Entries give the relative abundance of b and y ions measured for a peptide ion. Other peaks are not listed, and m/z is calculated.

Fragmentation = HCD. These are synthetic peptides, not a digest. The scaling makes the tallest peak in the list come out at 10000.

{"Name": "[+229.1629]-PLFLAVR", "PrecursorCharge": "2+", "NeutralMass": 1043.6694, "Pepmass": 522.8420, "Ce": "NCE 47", "masses": [175.119,274.187,327.223,345.224,440.307,458.309,587.375,605.377,700.460,718.461,771.497], "heights": [10000,800,300,900,4900,900,8198,1000,4099,800,1801], "ion": ["y1","y2","b1","y3","b2","y4","b3","y5","b4","y6","b5"]}

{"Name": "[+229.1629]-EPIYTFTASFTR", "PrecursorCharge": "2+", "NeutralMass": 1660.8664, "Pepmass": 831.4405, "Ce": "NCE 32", "masses": [175.119,276.167,359.213,423.235,456.266,510.267,569.350,581.304,652.338,682.352,732.413,833.461,980.529,1081.577,1093.531,1152.614,1206.615,1239.646,1303.668,1386.714,1487.762], "heights": [1200,200,10000,200,600,200,900,300,200,400,1200,800,600,400,1500,400,300,400,7202,200,400], "ion": ["y1","y2","b1","y3","b2","y4","b3","y5","y11(2+)","y6","b4","b5","b6","b7","y9","b8","y10","b9","y11","b10","b11"]}

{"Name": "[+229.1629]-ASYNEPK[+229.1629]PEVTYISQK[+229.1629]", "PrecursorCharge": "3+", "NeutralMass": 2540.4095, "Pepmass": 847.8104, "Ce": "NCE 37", "masses": [301.207,376.276,388.239,504.334,551.303,591.366,624.853,647.366,665.346,673.379,704.450,737.901,787.435,794.388,825.995,837.959,867.514,874.522,891.441,919.490,939.043,968.561,976.032,996.064,1019.549,1067.630,1077.596,1083.578,1121.112,1196.672,1248.699,1293.725,1474.794,1573.863,1748.036,1837.974], "heights": [4800,6001,3899,3000,2700,10000,7900,200,5298,400,3899,5898,2100,8599,400,2800,2700,4500,1100,1899,300,3301,900,500,800,1600,400,300,700,400,900,5000,300,200,200,100], "ion": ["b1","y1","b2","y2","b3","y3","b7(2+)","y9(2+)","b4","b8(2+)","y4","b9(2+)","b10(2+)","b5","y10(2+)","b11(2+)","y5","y11(2+)","b6","b12(2+)","y12(2+)","y6","b13(2+)","y13(2+)","b14(2+)","y7","y14(2+)","b15(2+)","y15(2+)","y8","b7","y9","b9","b10","y11","b12"]}

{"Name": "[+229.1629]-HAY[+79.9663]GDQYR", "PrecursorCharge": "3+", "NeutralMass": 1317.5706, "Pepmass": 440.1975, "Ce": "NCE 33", "masses": [175.119,184.118,219.637,338.182,341.152,367.229,369.662,427.176,438.266,466.241,476.682,581.268,638.289,681.296,738.317,853.344,881.319,952.356], "heights": [3201,3501,1000,2200,4399,10000,1200,3101,5801,4099,1000,1000,6499,500,400,800,3201,400], "ion": ["y1","b1(2+)","b2(2+)","y2","b3(2+)","b1","b4(2+)","b5(2+)","b2","y3","y7(2+)","y4","y5","b3","b4","b5","y6","y7"]}

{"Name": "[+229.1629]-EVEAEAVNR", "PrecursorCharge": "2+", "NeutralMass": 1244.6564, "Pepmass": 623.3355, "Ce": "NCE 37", "masses": [175.119,289.162,359.213,388.230,458.281,459.267,587.324,588.310,658.361,659.347,787.404,788.390,858.441,887.458,957.509,1071.552], "heights": [5698,500,4700,600,1700,5000,4700,1300,4600,4199,10000,4500,9702,5298,2500,3601], "ion": ["y1","y2","b1","y3","b2","y4","b3","y5","b4","y6","b5","y7","b6","y8","b7","b8"]}